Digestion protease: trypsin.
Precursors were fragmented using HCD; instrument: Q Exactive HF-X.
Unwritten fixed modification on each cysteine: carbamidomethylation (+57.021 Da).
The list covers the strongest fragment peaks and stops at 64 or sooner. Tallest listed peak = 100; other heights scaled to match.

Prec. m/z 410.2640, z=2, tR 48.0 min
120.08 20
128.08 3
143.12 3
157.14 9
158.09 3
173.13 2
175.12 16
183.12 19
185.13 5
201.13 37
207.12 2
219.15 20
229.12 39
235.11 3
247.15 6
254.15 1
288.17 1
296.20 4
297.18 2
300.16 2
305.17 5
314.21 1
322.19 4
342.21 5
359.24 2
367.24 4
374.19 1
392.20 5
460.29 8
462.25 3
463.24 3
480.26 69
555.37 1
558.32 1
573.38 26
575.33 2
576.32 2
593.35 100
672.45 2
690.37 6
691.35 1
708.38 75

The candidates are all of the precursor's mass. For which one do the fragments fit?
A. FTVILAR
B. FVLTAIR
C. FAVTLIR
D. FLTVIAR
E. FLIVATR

It is B, FVLTAIR.

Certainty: secure
Peaks accounted for: immonium F (120.08), y1-NH3 (158.09), y1 (175.12), a2 (219.15), b2 (247.15), internal-VLT-H2O (296.20), internal-VLT (314.21), y3 (359.24), y4 (460.29), y5-H2O (555.37), y5 (573.38), y6 (672.45)
Likely co-fragmented peptide: LDLASFR (2+), giving b2 (229.12), b3 (342.21), y4 (480.26), y5 (593.35), y6 (708.38)